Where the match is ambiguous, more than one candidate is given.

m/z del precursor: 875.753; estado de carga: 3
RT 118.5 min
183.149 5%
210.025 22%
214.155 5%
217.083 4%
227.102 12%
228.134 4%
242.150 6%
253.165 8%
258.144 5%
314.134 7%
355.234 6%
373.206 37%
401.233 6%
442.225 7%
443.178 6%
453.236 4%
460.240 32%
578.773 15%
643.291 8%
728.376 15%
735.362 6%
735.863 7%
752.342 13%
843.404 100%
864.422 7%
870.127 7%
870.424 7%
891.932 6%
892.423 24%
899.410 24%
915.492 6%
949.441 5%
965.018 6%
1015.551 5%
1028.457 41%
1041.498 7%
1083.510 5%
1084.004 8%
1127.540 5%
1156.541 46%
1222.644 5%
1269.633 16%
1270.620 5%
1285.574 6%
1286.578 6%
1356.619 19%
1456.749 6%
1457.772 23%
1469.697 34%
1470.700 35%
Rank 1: IRMPTEDPTDEALKEFYESPEK - 99%
PTMs: none; Calculated monoisotopic mass: 2624.2316 Da; Matched intensity: 77%; Neutral mass: 2624.237 Da
Matched peaks:
183.149 5% unassigned
210.025 22% unassigned
214.155 5% unassigned
217.083 4% internal TD
227.102 12% internal PE
228.134 4% unassigned
242.150 6% unassigned
253.165 8% b2-NH3
258.144 5% y2-H2O
314.134 7% internal DPT
355.234 6% unassigned
373.206 37% y3
401.233 6% b3
442.225 7% y4-H2O
443.178 6% internal PTED
453.236 4% unassigned
460.240 32% y4
578.773 15% b10^2
643.291 8% b11^2
728.376 15% b6
735.362 6% b13^2
735.863 7% b13^2 M+1
752.342 13% y6
843.404 100% b7
864.422 7% unassigned
870.127 7% unassigned
870.424 7% unassigned
891.932 6% y15^2
892.423 24% unassigned
899.410 24% y7
915.492 6% unassigned
949.441 5% y16^2
965.018 6% unassigned
1015.551 5% unassigned
1028.457 41% y8
1041.498 7% b9
1083.510 5% b18^2
1084.004 8% b18^2 M+1
1127.540 5% unassigned
1156.541 46% b10
1222.644 5% unassigned
1269.633 16% y10
1270.620 5% unassigned
1285.574 6% b11
1286.578 6% b11 M+1
1356.619 19% b12
1456.749 6% unassigned
1457.772 23% unassigned
1469.697 34% b13
1470.700 35% b13 M+1

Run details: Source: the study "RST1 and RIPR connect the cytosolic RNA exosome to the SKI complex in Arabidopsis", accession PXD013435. Source organism: Arabidopsis thaliana. The sample: strain: Col-0; material: flower buds. For digestion, trypsin was used. The measurements were made on Q Exactive.